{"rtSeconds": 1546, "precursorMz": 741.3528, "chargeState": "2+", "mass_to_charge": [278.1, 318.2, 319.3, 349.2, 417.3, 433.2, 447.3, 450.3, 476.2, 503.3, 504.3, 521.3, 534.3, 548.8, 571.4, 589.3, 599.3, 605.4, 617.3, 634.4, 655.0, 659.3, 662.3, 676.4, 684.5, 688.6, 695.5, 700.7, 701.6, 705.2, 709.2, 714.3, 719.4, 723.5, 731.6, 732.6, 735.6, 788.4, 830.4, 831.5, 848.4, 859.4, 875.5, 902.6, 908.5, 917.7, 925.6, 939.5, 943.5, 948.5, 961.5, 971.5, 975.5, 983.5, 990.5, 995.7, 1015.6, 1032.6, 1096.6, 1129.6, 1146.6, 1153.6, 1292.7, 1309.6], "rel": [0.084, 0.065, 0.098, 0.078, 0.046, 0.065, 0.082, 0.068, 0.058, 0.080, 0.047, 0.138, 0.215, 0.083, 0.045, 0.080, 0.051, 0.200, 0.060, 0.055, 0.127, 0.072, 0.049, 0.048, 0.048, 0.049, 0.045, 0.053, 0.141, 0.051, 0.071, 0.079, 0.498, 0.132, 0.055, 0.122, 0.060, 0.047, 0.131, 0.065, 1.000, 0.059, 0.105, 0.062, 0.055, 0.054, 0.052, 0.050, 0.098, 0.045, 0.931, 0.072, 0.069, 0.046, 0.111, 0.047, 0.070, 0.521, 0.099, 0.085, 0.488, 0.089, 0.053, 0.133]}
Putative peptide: no confident match
Neutral mass: 1480.691 Da

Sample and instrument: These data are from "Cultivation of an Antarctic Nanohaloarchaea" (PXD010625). The sample: run type: fraction series; organism: Candidatus Nanohaloarchaeum antarcticus with Halorubrum lacusprofundi (enrichment co-culture); material: cells (whole cell protein extract); extract: SDS-PAGE gel slice, in-gel trypsin digest; fraction: gel slice below 52 kDa. Proteolysis: trypsin. The spectra were recorded on Orbitrap Fusion Lumos. MS2 resolution: low (0.5 m/z tolerance).